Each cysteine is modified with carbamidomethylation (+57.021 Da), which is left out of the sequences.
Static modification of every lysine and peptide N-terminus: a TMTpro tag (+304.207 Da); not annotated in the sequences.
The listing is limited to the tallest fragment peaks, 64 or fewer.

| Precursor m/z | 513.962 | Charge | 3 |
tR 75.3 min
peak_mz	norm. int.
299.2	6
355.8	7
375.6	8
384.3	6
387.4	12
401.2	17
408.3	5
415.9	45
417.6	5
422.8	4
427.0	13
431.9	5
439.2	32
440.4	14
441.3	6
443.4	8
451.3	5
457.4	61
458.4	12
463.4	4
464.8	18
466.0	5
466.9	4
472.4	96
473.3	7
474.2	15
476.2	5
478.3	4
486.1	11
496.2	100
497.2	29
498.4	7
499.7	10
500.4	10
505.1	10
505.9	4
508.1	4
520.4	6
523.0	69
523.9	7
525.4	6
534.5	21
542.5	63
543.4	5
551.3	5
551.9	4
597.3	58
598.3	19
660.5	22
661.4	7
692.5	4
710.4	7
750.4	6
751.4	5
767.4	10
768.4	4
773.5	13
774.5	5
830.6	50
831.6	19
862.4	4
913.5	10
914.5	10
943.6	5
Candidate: LLELGITGPEGH, 0.99
Chemical formula: C63[13C]7H115N15[15N]2O21; Monoisotopic mass: 1538.8629 Da; Intensity explained: 66%; Bond coverage: 7 of 11; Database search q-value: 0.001; Protein match: Dihydropyrimidinase-related protein 4 (DPYSL4, O14531); Order not shown by the fragments: L1-L2, P9-H12
Assigned peaks: 439.2 is y4, 496.2 is y5, 597.3 is y6, 299.2 is y6^2, 710.4 is y7, 355.8 is y7^2, 767.4 is y8, 384.3 is y8^2, 505.1 is y10^2, 660.5 is b3, 773.5 is b4, 387.4 is b4^2, 830.6 is b5, 415.9 is b5^2, 943.6 is b6, 472.4 is b6^2, 523.0 is b7^2, 478.3 is y5-H2O, 862.4 is y9-H2O, 542.5 is b8-H2O^2, 497.2 is y5 13C, 598.3 is y6 13C, 661.4 is b3 13C, 768.4 is y8 13C, 774.5 is b4 13C, 831.6 is b5 13C

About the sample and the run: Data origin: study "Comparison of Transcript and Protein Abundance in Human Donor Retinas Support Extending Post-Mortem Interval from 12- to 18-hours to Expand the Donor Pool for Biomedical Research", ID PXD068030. The biological source of the sample is Homo sapiens. Conditions of this sample: material: retina (macular punch inferior to fovea); mixed in multiplex: post-mortem interval 12 h and 18 h, 7 donors; fraction: high pH fraction 27% acetonitrile. Proteins were digested with trypsin. Instrument and fragmentation method: Orbitrap Eclipse, CID. The fragment scans are low resolution (about ±0.5 m/z).